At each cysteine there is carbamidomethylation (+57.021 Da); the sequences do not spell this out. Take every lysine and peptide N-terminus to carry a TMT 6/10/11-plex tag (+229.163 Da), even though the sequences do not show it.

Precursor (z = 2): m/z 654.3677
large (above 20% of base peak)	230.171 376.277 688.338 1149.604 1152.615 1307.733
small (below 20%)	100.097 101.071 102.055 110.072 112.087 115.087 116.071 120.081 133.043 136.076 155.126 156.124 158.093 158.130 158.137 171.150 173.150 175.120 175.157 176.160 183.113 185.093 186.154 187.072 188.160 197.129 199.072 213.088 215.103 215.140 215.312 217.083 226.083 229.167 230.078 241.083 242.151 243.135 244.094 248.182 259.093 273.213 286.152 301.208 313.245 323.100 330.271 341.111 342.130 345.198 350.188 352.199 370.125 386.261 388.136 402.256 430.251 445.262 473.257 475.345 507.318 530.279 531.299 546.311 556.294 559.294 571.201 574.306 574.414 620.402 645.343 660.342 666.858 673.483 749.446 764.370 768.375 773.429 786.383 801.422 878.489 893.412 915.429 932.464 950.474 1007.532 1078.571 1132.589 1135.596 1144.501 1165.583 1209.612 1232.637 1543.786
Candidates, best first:
- AEEEIMK: 99%
Modified residues: only the fixed ones
Elemental formula: C51[13C]8H100N10[15N]2O18S
Theoretical neutral mass: 1306.7208 Da
Error: +0.0 ppm
Explained intensity: 56%
Species: Homo sapiens
Peak assignments:
* 376.277 = y1 +K
* 507.318 = y2 +M
* 620.402 = y3 +I
* 749.446 = y4 +E
* 878.489 = y5 +E
* 1007.532 = y6 +E
* 301.208 = b1 +A
* 430.251 = b2 +E
* 559.294 = b3 +E
* 688.338 = b4 +E
* 801.422 = b5 +I
* 932.464 = b6 +M
* 273.213 = a1
* 402.256 = a2
* 531.299 = a3
* 660.342 = a4
* 773.429 = a5
* 1307.733 = p
* 370.125 = internal EEE-H2O
* 388.136 = internal EEE
* 102.055 = E immonium
* 230.171 = intact tag

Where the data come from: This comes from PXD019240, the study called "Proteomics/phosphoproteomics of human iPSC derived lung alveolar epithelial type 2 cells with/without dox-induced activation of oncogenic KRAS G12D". The sample analysed here came from Homo sapiens. Recorded for this sample: strain: iPSC line with NKX2-1 GFP and SFTPC tdTomato reporters; material: iPSC-derived alveolar epithelial type 2 cells; genotype: doxycycline-inducible KRAS G12D in AAVS1; extract: whole proteome; tmt mix: doxycycline vs vehicle. The peptides result from digestion with trypsin. The instrument was Q Exactive HF-X. Charge deconvolution was applied to those fragments whose charge was readable.